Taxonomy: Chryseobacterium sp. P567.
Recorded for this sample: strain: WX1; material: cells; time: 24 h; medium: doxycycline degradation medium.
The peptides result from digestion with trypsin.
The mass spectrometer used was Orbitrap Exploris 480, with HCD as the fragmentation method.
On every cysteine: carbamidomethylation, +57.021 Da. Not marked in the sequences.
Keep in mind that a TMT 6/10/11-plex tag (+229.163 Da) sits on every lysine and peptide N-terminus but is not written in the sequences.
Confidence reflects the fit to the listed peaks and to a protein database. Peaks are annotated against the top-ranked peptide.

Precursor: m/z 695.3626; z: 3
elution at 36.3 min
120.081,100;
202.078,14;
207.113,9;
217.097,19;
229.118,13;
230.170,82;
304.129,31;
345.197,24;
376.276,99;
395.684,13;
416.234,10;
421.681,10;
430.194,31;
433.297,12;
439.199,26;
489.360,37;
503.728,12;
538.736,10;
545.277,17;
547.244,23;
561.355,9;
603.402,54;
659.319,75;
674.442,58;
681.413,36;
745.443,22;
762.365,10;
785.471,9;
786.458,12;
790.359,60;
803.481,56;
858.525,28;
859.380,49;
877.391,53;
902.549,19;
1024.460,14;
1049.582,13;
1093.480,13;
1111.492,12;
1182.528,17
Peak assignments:
ion	m/z
imm. F	120.08
int VE	229.12
whole tag	230.17
b1	345.20
y1	376.28
b2	416.23
y2	489.36
b3	545.28
y3	603.40
b4	659.32
y4	674.44
a5	762.37
y5-H2O	785.47
y5-NH3	786.46
b5	790.36
y5	803.48
b6-H2O	859.38
b6	877.39
y6	902.55
b7	1024.46
b8-H2O	1093.48
b8	1111.49
b9	1182.53
Candidates, best first:
* N[+0.9840]AENMSFSAVEANIK [0.99]
PTMs: deamidation on N1 | Matched intensity: 74% | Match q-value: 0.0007 | Source protein: Dihydrolipoyllysine-residue succinyltransferase component of 2-oxoglutarate dehydrogenase complex (odhB, A0AAD1DU83) | Neutral mass: 2083.066 Da | Residues the ladder does not order: none